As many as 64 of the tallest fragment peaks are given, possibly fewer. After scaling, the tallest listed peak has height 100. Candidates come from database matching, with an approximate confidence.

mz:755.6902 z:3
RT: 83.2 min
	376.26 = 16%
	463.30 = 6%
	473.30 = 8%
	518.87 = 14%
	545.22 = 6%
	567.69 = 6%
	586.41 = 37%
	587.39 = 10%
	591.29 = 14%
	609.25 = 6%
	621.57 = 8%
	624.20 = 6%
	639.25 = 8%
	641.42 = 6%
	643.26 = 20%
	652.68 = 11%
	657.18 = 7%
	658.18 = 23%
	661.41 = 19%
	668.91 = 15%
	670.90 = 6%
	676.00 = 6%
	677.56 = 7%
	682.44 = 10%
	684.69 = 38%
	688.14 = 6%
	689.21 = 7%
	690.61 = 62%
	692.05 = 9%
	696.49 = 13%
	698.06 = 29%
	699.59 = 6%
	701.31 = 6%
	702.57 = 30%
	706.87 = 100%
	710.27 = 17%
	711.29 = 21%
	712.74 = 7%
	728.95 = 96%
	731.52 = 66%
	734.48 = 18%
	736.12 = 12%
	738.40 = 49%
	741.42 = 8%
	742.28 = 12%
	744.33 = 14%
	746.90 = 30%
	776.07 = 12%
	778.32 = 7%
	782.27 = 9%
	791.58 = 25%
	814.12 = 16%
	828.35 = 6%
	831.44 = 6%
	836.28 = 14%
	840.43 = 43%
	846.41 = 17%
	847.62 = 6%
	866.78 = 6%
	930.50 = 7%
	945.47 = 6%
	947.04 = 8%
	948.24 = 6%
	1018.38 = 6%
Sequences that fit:
1) [+229.1629]-T[+79.9663]LDRS[+79.9663]GDLGDMEPLK[+229.1629]	confident
Modifications: a TMT 6/10/11-plex tag on the N-terminus, phosphorylation on T1, phosphorylation on S5 and a TMT 6/10/11-plex tag on K15 | Chemical formula: C84[13C]8H157N21[15N]2O36P2S | Calculated monoisotopic mass: 2264.0567 Da | Explained intensity: 24% | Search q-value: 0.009 | Protein: Catenin delta-1 (CTNND1, O60716) | Location: 916-930 | Taxon: Homo sapiens | Residues whose order the peaks leave open: T1-D3, S5-D7, L8-D10, P13-L14
Matched peaks:
376.26  y1
518.87  b7-98^2
567.69  b7^2
586.41  y3
587.39  y3 M+1
639.25  b3
652.68  b9^2 or y10^2
661.41  b10-98^2
710.27  b10^2
736.12  y11^2
776.07  b11^2
778.32  b4-17
791.58  b12-98^2
814.12  y12^2
840.43  b12^2
846.41  y5

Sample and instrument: The sample comes from Homo sapiens. Sample details: strain: HEK293T; material: cells; extract: phosphopeptide enrichment (Fe-NTA); fraction: 3. Protease used: trypsin. Acquired on Orbitrap Fusion Lumos with CID. Expect fragment mass errors of up to 0.5 m/z.